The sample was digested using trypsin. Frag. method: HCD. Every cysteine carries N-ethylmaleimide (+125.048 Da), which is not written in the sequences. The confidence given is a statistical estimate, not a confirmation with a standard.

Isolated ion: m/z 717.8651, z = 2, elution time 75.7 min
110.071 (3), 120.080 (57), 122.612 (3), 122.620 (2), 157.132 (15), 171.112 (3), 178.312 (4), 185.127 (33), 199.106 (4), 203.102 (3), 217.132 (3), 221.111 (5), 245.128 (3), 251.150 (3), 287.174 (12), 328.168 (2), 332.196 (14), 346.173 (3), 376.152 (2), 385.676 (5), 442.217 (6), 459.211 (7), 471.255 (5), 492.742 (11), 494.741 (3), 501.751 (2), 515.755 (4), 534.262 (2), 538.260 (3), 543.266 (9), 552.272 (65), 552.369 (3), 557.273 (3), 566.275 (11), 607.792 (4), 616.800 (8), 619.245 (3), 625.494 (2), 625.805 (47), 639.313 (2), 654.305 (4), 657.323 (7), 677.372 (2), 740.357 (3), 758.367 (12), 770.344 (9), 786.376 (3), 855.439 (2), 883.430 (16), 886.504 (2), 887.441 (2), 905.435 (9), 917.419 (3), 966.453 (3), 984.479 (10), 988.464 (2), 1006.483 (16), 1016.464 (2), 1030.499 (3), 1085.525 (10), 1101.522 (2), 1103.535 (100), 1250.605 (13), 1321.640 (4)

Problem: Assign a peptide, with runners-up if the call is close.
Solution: LAFPTFTGEHLTT
Confidence: confident, 99%

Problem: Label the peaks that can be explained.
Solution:
110.071,imm(H)
120.080,imm(F)
157.132,a(2)
171.112,int(PT-28)
185.127,b(2)
199.106,int(PT)
203.102,y(2)-18
217.132,int(FP-28)
221.111,y(2)
245.128,int(FP)
251.150,int(HL)
328.168,int(FPT-18)
332.196,b(3)
346.173,int(FPT)
471.255,y(4)
494.741,y(9)-18^2
543.266,y(10)-18^2
552.272,y(10)^2
616.800,y(11)-18^2
625.805,y(11)^2
639.313,y(6)-18
657.323,y(6)
740.357,y(7)-18
758.367,y(7)
905.435,y(8)
988.464,y(9)-18
1006.483,y(9)
1085.525,y(10)-18
1103.535,y(10)
1250.605,y(11)
1321.640,y(12)

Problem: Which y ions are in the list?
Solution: y2, y4, y6, y7, y8, y9, y10, y11 and y12.

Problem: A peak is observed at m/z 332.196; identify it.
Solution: For m/z 332.196, the assignment is b(3): the first 3 residues (LAF), charge 1+.